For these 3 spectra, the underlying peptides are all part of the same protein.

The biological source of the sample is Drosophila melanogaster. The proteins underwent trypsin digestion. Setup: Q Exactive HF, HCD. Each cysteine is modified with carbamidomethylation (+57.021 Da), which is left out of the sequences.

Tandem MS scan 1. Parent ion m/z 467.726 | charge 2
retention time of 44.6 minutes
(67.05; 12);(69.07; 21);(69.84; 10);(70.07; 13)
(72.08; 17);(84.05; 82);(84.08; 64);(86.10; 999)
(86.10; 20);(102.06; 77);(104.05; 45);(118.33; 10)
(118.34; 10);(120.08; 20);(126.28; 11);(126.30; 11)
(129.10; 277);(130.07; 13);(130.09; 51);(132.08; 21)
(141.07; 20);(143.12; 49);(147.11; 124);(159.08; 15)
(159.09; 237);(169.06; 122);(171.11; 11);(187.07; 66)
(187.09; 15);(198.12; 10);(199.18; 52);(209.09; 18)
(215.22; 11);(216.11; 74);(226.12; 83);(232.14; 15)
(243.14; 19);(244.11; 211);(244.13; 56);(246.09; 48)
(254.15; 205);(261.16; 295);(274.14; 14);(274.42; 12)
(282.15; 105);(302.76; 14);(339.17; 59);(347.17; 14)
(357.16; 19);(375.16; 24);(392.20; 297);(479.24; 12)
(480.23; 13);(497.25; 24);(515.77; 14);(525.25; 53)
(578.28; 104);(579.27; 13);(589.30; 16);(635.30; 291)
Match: EGIGWMNK
Confidence: very high, 99%
Annotation: 84.05 -> imm E-18, 84.08 -> imm K-17, 86.10 -> imm L/I, 102.06 -> a1, 104.05 -> imm M, 129.10 -> y1-18, 130.09 -> y1-17, 143.12 -> int(GI-28), 147.11 -> y1, 159.08 -> a2, 159.09 -> imm W, 169.06 -> b2-18, 171.11 -> int(GI), 187.07 -> b2, 216.11 -> int(GW-28), 243.14 -> y2-18, 244.11 -> int(GW), 244.13 -> y2-17, 246.09 -> int(MN), 261.16 -> y2, 282.15 -> b3-18, 339.17 -> b4-18, 392.20 -> y3, 525.25 -> b5-18, 578.28 -> y4, 635.30 -> y5

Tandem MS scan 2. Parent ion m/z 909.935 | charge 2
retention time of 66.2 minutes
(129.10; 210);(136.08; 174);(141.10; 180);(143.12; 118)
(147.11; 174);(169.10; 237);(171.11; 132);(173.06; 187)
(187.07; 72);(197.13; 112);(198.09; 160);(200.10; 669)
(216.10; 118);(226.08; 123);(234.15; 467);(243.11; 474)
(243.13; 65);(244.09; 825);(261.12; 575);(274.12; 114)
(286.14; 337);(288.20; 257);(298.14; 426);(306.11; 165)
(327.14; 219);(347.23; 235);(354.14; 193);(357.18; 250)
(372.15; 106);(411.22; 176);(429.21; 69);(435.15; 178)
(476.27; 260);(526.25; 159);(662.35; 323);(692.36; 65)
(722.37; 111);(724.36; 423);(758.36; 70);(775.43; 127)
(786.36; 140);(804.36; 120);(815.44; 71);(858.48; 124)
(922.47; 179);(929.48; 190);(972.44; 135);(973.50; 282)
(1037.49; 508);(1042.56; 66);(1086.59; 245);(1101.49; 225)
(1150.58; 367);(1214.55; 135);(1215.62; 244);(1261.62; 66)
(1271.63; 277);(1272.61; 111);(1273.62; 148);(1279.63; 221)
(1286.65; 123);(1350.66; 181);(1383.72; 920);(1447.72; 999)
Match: GDAQPAEIDM(ox)LWEISK
Confidence: very high, 99%
Annotation: 129.10 -> y1-18, 147.11 -> y1, 173.06 -> b2, 216.10 -> a3, 226.08 -> b3-18, 234.15 -> y2, 244.09 -> b3, 298.14 -> int(PAE), 347.23 -> y3, 354.14 -> b4-18, 372.15 -> b4, 411.22 -> int(PAEI), 429.21 -> int(LWE), 476.27 -> y4, 526.25 -> int(PAEID), 662.35 -> y5, 692.36 -> y12-64^2+, 724.36 -> y12^2+, 775.43 -> y6, 858.48 -> y7-64, 922.47 -> y7, 1037.49 -> y8, 1150.58 -> y9, 1215.62 -> y10-64, 1261.62 -> y10-18, 1279.63 -> y10, 1350.66 -> y11, 1383.72 -> y12-64, 1447.72 -> y12

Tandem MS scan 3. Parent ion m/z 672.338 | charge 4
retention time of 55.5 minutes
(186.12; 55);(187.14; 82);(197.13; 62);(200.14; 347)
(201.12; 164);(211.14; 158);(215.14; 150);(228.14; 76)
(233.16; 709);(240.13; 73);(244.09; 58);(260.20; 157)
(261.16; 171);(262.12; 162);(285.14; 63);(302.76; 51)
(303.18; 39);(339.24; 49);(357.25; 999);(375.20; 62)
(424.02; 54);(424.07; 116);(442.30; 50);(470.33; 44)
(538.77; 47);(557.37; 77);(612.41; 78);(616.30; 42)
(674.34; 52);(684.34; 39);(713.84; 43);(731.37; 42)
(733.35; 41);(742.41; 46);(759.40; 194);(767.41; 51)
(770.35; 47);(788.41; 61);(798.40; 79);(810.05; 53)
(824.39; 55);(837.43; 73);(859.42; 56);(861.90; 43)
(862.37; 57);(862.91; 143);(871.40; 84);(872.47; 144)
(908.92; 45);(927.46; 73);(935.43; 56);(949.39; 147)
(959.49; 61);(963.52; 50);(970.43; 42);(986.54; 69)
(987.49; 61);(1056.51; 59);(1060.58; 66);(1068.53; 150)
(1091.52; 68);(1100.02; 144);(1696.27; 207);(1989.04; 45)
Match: LFNISGHVNRPCTVEEEM(ox)SIPLK
Confidence: very high, 99%
Annotation: 200.14 -> int(NI-28), 201.12 -> int(IS), 211.14 -> int(IP), 228.14 -> int(NI), 233.16 -> a2, 260.20 -> y2, 261.16 -> b2, 262.12 -> int(FN), 339.24 -> y3-18, 357.25 -> y3, 375.20 -> b3, 470.33 -> y4, 557.37 -> y5, 798.40 -> b14^2+, 862.91 -> b15^2+, 927.46 -> b16^2+, 959.49 -> y16^2+, 1056.51 -> y18^2+, 1091.52 -> y9, 1100.02 -> y19^2+

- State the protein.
  NADH dehydrogenase [ubiquinone] flavoprotein 1, mitochondrial (ND-51, Q9VMI3).

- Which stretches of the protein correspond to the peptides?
  LFNISGHVNRPCTVEEEMSIPLK (290-312), EGIGWMNK (402-409), GDAQPAEIDMLWEISK (417-432).

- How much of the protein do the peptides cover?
  47 out of 474 residues (10%).